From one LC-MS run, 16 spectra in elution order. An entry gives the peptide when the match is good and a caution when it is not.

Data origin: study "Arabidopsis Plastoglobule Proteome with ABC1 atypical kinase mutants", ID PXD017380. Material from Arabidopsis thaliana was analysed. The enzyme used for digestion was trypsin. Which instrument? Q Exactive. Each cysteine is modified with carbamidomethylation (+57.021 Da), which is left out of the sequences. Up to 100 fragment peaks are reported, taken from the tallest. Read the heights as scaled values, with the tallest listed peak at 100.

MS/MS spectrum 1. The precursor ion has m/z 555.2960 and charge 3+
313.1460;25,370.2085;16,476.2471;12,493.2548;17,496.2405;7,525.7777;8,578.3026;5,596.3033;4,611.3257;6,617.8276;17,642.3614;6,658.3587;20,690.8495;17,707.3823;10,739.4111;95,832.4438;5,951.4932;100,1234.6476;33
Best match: VSGSVPSVPDPGHTTVK
Certainty: fairly confident
Peak assignments: 370.2085 y7(2+), 476.2471 y9(2+), 496.2405 internal PSVPD, 525.7777 y10(2+), 596.3033 b7-H2O, 617.8276 y12(2+), 642.3614 y6, 658.3587 y13-H2O(2+), 739.4111 y7, 832.4438 parent(2+), 951.4932 y9, 1234.6476 y12

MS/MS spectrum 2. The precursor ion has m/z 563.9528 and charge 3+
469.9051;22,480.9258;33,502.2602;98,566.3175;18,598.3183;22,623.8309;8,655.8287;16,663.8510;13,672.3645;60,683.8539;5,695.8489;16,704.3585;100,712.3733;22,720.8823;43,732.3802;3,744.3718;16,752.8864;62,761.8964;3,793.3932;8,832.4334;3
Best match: not identified

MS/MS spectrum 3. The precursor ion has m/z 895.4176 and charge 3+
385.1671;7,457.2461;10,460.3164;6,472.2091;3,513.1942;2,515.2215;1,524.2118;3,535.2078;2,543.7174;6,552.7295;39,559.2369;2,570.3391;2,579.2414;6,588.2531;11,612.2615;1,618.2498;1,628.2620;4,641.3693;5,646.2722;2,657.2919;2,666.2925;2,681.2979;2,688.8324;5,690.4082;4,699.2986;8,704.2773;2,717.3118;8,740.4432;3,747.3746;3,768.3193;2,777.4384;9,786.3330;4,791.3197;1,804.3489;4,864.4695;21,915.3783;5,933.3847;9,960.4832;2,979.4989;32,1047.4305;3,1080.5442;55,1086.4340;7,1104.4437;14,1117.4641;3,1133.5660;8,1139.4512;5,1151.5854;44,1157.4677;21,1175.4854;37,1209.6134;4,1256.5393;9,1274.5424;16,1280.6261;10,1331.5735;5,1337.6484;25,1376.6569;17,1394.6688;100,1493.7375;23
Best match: no peptide assigned

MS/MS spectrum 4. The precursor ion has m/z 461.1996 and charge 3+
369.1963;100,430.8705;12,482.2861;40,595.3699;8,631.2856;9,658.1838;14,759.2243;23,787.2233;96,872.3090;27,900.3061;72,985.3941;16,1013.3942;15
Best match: unidentified

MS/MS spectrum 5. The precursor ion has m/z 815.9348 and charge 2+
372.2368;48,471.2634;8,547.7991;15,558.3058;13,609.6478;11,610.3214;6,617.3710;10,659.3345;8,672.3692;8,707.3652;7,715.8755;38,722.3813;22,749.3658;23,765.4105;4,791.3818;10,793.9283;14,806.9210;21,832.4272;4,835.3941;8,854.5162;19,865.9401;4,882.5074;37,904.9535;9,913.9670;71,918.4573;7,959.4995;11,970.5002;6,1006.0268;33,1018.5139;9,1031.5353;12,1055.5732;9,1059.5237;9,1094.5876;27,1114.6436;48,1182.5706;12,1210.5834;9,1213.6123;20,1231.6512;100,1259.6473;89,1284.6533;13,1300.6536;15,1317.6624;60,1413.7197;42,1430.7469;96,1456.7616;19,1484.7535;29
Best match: not identified

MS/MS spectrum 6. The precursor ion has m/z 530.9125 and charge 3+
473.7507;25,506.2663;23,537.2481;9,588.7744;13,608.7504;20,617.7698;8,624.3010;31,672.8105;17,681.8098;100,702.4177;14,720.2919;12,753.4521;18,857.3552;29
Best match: DLDADDFRHPFDK
Certainty: fairly confident
Peak assignments: 473.7507 y7(2+), 506.2663 y4, 588.7744 y9(2+), 624.3010 y10(2+), 672.8105 y11-H2O(2+), 681.8098 y11(2+)

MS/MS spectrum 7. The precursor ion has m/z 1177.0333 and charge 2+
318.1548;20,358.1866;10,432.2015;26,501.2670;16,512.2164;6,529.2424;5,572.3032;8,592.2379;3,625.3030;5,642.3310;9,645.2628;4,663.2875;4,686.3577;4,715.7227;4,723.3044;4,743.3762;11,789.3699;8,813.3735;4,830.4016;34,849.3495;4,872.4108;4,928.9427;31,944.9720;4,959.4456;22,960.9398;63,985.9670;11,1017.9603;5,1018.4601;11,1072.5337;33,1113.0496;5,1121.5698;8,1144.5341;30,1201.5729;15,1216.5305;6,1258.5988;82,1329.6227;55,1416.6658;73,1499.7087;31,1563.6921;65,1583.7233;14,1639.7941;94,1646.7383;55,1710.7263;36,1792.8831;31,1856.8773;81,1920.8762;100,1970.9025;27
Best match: unassigned

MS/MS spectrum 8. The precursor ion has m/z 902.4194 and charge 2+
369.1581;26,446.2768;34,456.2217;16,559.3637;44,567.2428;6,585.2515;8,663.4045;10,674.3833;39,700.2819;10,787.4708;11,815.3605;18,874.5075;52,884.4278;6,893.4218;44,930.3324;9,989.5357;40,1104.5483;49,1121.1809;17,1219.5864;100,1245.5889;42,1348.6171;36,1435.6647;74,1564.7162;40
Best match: [Gln->pyro-Glu]-QKESEDDDSLDISAIR
Certainty: confident
Peak assignments: 446.2768 y4, 559.3637 y5, 567.2428 b5-H2O, 585.2515 b5, 674.3833 y6, 700.2819 b6, 787.4708 y7, 815.3605 b15(2+), 874.5075 y8, 893.4218 parent-H2O(2+), 930.3324 b8, 989.5357 y9, 1104.5483 y10, 1219.5864 y11, 1348.6171 y12, 1435.6647 y13, 1564.7162 y14

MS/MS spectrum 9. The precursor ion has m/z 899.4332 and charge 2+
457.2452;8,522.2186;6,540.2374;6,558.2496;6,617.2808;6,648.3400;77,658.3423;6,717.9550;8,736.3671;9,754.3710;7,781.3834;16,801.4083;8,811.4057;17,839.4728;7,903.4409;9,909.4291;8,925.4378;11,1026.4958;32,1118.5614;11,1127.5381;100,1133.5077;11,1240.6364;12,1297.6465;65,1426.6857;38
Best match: EELEGLTTNYPEQFK
Certainty: confident
Peak assignments: 540.2374 b5-H2O, 558.2496 b5, 648.3400 y5, 754.3710 b7-H2O, 811.4057 y6, 925.4378 y7, 1026.4958 y8, 1127.5381 y9, 1133.5077 b10-NH3, 1240.6364 y10, 1297.6465 y11, 1426.6857 y12

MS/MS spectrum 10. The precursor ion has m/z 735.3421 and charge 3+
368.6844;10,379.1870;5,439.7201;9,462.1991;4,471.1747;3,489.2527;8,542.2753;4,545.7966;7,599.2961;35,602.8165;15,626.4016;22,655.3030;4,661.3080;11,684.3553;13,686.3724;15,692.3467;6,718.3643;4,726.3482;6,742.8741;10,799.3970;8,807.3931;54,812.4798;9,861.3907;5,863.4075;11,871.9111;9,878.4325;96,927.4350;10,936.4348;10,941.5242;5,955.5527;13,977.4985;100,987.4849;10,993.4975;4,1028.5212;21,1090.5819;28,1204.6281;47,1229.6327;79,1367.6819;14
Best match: unidentified

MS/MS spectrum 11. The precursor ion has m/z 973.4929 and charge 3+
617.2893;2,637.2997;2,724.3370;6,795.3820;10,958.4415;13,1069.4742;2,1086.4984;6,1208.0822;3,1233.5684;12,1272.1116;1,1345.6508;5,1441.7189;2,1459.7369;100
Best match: [Gln->pyro-Glu]-QIDRIMRDFSTLFNTIEDFLWFK
Certainty: tentative
Peak assignments: 795.3820 b13-NH3(2+), 1441.7189 b12-H2O, 1459.7369 b12

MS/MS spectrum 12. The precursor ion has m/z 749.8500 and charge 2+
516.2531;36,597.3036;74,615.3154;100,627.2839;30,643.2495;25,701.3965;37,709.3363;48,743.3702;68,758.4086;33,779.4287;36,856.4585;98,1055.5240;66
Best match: [Gln->pyro-Glu]-QFEKVQLSEM[Oxidation]NF
Certainty: fairly confident
Peak assignments: 516.2531 b4, 597.3036 b5-H2O, 615.3154 b5, 643.2495 y5, 743.3702 b6, 856.4585 b7, 1055.5240 b9-NH3

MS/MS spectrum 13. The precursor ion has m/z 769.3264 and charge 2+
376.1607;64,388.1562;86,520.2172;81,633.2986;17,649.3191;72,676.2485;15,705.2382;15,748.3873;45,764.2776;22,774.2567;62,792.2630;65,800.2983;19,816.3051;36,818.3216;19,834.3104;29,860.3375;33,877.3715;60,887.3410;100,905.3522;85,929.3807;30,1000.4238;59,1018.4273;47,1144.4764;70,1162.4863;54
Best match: no peptide assigned

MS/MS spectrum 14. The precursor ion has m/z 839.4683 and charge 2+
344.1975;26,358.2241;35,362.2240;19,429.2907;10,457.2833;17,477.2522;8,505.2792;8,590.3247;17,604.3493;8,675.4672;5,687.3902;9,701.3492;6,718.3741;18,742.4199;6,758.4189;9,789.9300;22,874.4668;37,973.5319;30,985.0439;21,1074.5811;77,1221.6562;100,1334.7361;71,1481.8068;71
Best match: no confident match

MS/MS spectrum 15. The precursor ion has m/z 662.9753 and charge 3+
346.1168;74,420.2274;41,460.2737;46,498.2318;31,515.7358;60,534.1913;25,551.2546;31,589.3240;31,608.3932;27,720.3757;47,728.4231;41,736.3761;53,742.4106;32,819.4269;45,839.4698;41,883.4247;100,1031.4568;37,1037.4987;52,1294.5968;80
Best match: GLTDELGAEAM[Oxidation]M[Oxidation]FEALEK
Certainty: fairly confident
Peak assignments: 460.2737 y4, 515.7358 y8(2+), 551.2546 y9(2+), 589.3240 y5, 736.3761 y6, 819.4269 y7-CH4SO, 883.4247 y7, 1037.4987 y9-CH4SO, 1294.5968 y12-CH4SO

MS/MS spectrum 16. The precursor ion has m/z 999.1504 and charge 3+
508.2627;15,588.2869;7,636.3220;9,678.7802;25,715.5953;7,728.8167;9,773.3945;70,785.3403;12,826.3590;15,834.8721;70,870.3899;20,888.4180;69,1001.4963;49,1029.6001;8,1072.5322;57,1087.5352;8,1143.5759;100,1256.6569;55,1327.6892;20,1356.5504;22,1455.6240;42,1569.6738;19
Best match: GFGFVQM[Oxidation]SNENEVNVAIAALDGQNLEGR
Certainty: fairly confident
Peak assignments: 508.2627 b5, 636.3220 b6, 773.3945 y7, 870.3899 b8, 888.4180 y8, 1001.4963 y9, 1072.5322 y10, 1143.5759 y11, 1256.6569 y12, 1327.6892 y13, 1356.5504 b12, 1455.6240 b13, 1569.6738 b14